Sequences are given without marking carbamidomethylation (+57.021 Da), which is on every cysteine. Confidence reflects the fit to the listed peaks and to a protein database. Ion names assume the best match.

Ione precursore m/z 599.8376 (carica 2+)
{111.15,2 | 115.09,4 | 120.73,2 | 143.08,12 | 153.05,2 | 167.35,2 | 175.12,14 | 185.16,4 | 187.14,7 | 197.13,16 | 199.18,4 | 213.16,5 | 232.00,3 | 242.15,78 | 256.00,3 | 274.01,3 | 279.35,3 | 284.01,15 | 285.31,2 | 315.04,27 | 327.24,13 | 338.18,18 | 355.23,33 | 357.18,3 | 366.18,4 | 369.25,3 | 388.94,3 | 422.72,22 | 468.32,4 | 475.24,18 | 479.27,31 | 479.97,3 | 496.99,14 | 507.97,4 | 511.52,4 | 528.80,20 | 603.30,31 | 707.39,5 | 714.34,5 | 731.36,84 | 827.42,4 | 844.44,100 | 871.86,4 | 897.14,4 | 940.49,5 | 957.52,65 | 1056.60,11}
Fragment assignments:
115.09,a2
143.08,b2
175.12,y1
185.16,int VL-CO
213.16,int VL
242.15,b3
327.24,a4
338.18,y2
355.23,b4
366.18,y5(2+)
422.72,y6(2+)
468.32,b5
475.24,y3
479.27,y7(2+)
528.80,y8(2+)
603.30,y4
731.36,y5
827.42,y6-NH3
844.44,y6
940.49,y7-NH3
957.52,y7
1056.60,y8
Interpretation: AAVLIQQHYR [confident, 99%]
Modified residues: none
Chemical formula: C54H87N17O14
Monoisotopic mass: 1197.6618 Da
Error: -1.0 ppm
Share of listed intensity explained: 81%
Species: Homo sapiens
Observed mass: 1197.661 Da

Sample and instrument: In terms of species, the sample is from Homo sapiens. The peptides result from digestion with trypsin. Precursors were fragmented using HCD.